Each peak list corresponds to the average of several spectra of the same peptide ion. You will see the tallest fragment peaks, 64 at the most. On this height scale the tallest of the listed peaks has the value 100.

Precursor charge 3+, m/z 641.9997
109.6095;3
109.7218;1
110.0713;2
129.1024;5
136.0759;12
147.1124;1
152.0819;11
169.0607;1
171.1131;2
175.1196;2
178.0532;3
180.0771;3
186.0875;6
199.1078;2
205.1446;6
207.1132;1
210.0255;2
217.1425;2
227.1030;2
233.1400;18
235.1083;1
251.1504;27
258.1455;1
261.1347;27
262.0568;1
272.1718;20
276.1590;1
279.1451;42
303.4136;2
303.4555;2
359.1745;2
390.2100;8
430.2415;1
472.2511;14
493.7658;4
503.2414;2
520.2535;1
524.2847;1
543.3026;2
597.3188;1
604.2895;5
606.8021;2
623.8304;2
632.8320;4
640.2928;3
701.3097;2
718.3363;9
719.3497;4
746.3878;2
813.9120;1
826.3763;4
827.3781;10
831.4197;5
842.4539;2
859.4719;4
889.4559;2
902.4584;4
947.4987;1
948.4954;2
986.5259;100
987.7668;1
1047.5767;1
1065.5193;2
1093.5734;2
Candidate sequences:
  ANLAKTM[+15.9949]LYAINGGVDEK [0.99]
PTMs: oxidation on M7
Matched intensity: 17%
Cleavages seen: 9 of 17
Protein's organism: Escherichia coli
Fragment annotation: immonium Y at 136.0759 | y7 at 718.3363 | b2 at 186.0875 | y6 at 604.2895 | y1-H2O at 129.1024 | y8 at 831.4197 | y9 at 902.4584 | b8 at 859.4719 | y7 iso1 at 719.3497 | b7 at 746.3878 | y7-NH3 at 701.3097 | b10 at 1093.5734 | y10 at 1065.5193 | b8-NH3 at 842.4539 | b17++ at 889.4559 | b2-NH3 at 169.0607 | y2-H2O at 258.1455 | b8++ at 430.2415 | y1 at 147.1124 | y2 at 276.1590

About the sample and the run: Source species: Escherichia coli. MS2 fragmentation method: HCD.